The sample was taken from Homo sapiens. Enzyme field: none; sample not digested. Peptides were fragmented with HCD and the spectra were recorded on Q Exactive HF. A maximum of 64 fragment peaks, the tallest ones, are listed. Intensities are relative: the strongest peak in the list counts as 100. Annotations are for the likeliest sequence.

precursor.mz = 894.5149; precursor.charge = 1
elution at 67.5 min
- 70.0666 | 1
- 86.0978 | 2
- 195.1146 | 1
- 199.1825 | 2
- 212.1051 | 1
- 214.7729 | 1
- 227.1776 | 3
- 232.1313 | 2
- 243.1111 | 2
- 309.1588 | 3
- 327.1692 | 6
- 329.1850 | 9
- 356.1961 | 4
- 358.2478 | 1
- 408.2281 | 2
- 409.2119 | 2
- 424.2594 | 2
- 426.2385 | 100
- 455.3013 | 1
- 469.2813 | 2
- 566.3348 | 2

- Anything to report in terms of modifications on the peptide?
  No, none to report.

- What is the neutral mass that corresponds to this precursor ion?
  893.508 Da, where the mass equals 1 times (m/z − 1.00728).

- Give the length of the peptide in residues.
  It contains 9 residues.

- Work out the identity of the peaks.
  y2 +NV = 232.1313, y3 +P = 329.1850, y4 +P = 426.2385, b2 +IL = 227.1776, b5 +GGQ = 469.2813, b6 +P = 566.3348, y4-H2O = 408.2281, y4-NH3 = 409.2119, a2 = 199.1825, internal PP = 195.1146, internal PN = 212.1051, internal GGQ = 243.1111, internal PPN = 309.1588, internal LGGQ = 356.1961, imm. P = 70.0666, imm. L/I = 86.0978

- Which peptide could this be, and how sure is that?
  ILGGQPPNV (99%)